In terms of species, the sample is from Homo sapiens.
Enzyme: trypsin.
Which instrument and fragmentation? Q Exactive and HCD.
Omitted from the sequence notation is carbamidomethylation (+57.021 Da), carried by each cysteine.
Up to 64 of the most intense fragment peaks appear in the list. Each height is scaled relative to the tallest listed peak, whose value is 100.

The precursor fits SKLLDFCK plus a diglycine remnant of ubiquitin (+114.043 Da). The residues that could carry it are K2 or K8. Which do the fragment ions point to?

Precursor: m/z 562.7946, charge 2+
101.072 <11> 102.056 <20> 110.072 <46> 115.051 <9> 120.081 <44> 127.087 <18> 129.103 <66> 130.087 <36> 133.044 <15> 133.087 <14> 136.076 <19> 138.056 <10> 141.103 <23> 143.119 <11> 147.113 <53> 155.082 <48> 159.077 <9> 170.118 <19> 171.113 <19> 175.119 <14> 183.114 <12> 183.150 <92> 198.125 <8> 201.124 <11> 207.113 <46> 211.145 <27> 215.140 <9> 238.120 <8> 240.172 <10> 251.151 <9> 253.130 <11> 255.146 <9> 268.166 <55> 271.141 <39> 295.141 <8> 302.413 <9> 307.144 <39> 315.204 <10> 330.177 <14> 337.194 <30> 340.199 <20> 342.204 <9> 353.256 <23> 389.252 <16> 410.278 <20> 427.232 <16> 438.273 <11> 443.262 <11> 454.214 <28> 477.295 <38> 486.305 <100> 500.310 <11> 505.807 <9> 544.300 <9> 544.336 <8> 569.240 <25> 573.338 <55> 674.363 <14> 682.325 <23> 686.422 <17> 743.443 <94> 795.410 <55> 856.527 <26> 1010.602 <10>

The modification sits at K2, so the peptide is SK[GG]LLDFCK. When tested against y1 at 147.113, y2 at 307.144 and y6 at 795.410, the placement at K2 holds and the placement at K8 does not.

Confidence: almost certain
Labelled peaks:
  120.081 imm. F
  129.103 y1-H2O
  130.087 y1-NH3
  133.044 imm. C(cam)
  147.113 y1
  307.144 y2
  330.177 b2
  342.204 int LLD
  443.262 b3
  454.214 y3
  569.240 y4
  682.325 y5
  795.410 y6